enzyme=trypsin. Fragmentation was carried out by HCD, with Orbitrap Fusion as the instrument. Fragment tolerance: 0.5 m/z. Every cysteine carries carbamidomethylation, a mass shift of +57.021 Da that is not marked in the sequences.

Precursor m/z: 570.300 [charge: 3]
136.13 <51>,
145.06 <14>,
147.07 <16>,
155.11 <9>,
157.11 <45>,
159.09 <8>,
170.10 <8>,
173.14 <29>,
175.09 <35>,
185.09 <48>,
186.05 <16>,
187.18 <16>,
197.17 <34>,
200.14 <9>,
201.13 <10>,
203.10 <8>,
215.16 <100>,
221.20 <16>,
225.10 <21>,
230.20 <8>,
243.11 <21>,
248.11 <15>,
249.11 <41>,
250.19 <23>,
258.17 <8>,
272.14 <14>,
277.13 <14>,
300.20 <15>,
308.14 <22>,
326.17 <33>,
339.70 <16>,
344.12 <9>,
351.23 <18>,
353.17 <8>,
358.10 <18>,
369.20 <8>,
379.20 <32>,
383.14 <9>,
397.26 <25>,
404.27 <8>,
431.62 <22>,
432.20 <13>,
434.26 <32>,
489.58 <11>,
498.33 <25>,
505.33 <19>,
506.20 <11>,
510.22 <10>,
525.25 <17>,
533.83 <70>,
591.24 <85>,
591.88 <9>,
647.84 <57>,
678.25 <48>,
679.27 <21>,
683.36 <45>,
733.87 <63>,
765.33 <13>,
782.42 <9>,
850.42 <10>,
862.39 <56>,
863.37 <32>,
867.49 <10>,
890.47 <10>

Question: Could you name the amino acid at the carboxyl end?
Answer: Arginine, R.

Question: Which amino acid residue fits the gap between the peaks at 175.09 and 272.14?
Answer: The distance between the peaks is 97.05, which fits the residue mass of proline (P), 97.05.

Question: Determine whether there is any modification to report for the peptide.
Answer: None to report.

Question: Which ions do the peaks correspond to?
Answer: 175.09 (y1) | 272.14 (y2) | 525.25 (y4) | 867.49 (y8) | 434.26 (y8^2) | 498.33 (y9^2) | 533.83 (y10^2) | 591.24 (y11^2) | 647.84 (y12^2) | 683.36 (y13^2) | 733.87 (y14^2) | 243.11 (b2) | 344.12 (b3) | 157.11 (y1-18) | 225.10 (b2-18) | 326.17 (b3-18) | 397.26 (b4-18) | 510.22 (b5-18) | 215.16 (a2)

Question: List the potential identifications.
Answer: ELTALDAQGPSTPRPR, 99%

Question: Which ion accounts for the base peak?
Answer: At m/z 215.16 the ion is a2, which denotes the first 2 residues (EL), charge 1+, minus CO.

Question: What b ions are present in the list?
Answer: b2 and b3.

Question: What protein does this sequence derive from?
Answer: Ribosome biogenesis protein NOP53 (AB1Y20_013265, A0AB34IL11), residues 255 to 270.